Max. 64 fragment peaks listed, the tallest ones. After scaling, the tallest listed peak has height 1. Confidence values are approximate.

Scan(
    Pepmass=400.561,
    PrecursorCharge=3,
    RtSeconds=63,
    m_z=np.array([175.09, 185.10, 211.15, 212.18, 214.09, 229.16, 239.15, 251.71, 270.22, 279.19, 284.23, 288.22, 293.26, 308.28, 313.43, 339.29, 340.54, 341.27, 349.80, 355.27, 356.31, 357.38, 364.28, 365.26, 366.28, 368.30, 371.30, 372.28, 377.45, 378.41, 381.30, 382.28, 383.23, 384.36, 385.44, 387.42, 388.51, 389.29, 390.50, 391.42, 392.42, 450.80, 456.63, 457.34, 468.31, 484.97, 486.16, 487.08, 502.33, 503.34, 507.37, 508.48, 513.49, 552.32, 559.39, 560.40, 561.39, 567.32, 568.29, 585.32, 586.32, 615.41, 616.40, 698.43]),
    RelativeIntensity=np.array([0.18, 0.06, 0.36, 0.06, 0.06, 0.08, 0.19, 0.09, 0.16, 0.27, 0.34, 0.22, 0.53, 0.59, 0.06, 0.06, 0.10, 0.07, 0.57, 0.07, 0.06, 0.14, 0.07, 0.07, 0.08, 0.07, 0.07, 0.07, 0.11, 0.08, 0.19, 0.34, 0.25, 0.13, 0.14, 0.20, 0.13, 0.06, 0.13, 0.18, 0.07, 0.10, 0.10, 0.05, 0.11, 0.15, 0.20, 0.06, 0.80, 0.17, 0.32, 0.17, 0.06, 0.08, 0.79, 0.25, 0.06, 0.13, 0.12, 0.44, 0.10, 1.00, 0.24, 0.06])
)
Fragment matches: 175.09 y(1); 288.22 y(2); 387.42 y(3); 502.33 y(4); 251.71 y(4)^2+; 615.41 y(5); 308.28 y(5)^2+; 486.16 b(5); 585.32 b(6); 293.26 b(6)^2+; 698.43 b(7); 349.80 b(7)^2+; 513.49 b(10)^2+; 270.22 y(2)-H2O; 239.15 b(3)-H2O; 567.32 b(6)-H2O; 284.23 b(6)-H2O^2+; 229.16 a(3); 487.08 b(5) isotope; 503.34 y(4) isotope; 586.32 b(6) isotope; 616.40 y(5) isotope
Proposed sequence: ANAQTVLDVLR
Confidence: 65%
Not ruled out: ANAQTVIDVLR, 35%
The sequence fits with Ile and with Leu.
Measured neutral mass: 1198.661 Da

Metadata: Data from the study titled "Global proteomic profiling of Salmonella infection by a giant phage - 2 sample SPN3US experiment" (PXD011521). Digestion was done with trypsin. Source instrument: LTQ Orbitrap Velos. MS2 resolution: low (0.5 m/z tolerance).